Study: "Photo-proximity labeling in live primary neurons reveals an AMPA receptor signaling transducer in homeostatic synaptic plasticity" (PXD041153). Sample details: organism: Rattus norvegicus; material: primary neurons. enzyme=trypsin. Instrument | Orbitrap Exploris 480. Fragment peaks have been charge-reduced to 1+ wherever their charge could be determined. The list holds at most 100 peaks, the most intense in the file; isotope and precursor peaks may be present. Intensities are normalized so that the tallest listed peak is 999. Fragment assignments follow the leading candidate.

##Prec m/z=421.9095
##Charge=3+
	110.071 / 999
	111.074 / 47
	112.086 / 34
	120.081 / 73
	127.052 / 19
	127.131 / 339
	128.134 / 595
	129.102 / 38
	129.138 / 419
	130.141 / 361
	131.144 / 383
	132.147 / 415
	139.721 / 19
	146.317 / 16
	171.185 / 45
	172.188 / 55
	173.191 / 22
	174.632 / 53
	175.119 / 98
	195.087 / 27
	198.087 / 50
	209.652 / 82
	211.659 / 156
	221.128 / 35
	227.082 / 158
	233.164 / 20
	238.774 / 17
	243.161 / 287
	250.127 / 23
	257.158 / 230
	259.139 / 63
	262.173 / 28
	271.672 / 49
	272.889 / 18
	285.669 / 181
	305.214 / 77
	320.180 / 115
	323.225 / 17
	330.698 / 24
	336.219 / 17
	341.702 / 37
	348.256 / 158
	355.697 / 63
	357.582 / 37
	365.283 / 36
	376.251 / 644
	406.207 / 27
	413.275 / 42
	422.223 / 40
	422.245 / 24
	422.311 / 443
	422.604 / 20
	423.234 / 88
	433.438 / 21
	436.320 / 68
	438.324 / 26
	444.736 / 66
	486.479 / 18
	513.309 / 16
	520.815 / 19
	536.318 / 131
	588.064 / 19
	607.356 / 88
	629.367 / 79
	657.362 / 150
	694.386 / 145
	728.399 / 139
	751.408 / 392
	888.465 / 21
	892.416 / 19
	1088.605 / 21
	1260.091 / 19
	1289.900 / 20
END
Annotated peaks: immonium H (110.07) | immonium H M+1 (111.07) | immonium R-NH3 (112.09) | immonium F (120.08) | tag reporter (127.13) | tag reporter (128.13) | tag reporter (129.14) | tag reporter (130.14) | tag reporter (131.14) | tag reporter (132.15) | y1 (175.12) | int HG (195.09) | b2^2 (257.16) | y2-NH3 (259.14) | b3^2 (285.67) | intact tag (305.21) | b4-H2O^2 (320.18) | a1 (348.26) | b5-H2O^2 (355.70) | b1 (376.25) | y3-NH3 (406.21) | y8^2 (444.74) | b2 (513.31) | y4 (536.32) | y5 (607.36) | a4 (629.37) | b4 (657.36) | y6 (694.39) | b5 (728.40) | y7 (751.41) | y8 (888.47)
Leading candidate: (tmtpro)-AHGSALFTR
Assignment confidence: very strong
PTMs: a TMTpro tag on the N-terminus
Molecular formula: C50[13C]7H91N15[15N]2O15
Calculated monoisotopic mass: 1262.7056 Da
Order not fixed by the main ion series: L6-T8